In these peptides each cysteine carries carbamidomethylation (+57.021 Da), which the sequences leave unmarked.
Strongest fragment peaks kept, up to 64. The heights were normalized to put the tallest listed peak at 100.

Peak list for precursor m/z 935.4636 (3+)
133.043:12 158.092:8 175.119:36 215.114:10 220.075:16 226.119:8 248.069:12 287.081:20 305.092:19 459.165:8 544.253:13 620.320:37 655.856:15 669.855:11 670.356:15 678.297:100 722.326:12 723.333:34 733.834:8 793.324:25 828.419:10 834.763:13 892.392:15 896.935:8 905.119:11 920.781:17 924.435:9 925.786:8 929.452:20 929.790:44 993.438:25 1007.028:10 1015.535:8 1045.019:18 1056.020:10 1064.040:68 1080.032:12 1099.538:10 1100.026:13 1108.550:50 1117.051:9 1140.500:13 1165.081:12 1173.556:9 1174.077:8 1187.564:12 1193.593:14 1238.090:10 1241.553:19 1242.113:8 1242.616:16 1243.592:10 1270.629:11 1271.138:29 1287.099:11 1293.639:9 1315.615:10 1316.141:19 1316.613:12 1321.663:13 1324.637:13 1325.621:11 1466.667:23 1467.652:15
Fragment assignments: 175.119 = y1 | 678.297 = y6 | 793.324 = y7 | 892.392 = y8 | 993.438 = y9 | 1140.500 = y10 | 1241.553 = y11 | 1466.667 = y13 | 733.834 = y13++ | 896.935 = y16++ | 1117.051 = y21++ | 248.069 = b2 | 305.092 = b3 | 459.165 = b5 | 620.320 = b13++ | 669.855 = b14++ | 1064.040 = b21++ | 1187.564 = b23++ | 1315.615 = b26++ | 158.092 = y1-NH3 | 215.114 = y2-NH3 | 1080.032 = y20-NH3++ | 1108.550 = y21-NH3++ | 1165.081 = y22-NH3++ | 1193.593 = y23-NH3++ | 1270.629 = y25-NH3++ | 287.081 = b3-H2O | 1321.663 = b14-NH3 | 133.043 = a1 | 220.075 = a2 | 929.452 = prec-H2O+++ | 929.790 = prec-NH3+++ | 226.119 = int PQ | 670.356 = b14++ M+1 | 1271.138 = y25-NH3++ M+1
Potential peptides:
1. CSGPGLGAGVRARVPQTFTVDCSQAGR [0.99]
Mods: only the fixed ones
Calculated monoisotopic mass: 2803.3606 Da
Mass error: +3.0 ppm
Explained intensity: 68%
Measured neutral mass: 2803.369 Da
Order taken from the database: C1-S2, P4-G5, G7-R11, A12-R13, P15-Q16, C22-S23, Q24-G26

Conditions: Organism(s): Homo sapiens. The sample: clinical group: histologically normal; time: adult; material: gallbladder; extract: basic reversed-phase peptide fractionation; method: basic reversed-phase fractionation, LTQ Orbitrap Elite; fraction: 17. Proteins were proteolysed with trypsin. Fragmented using HCD.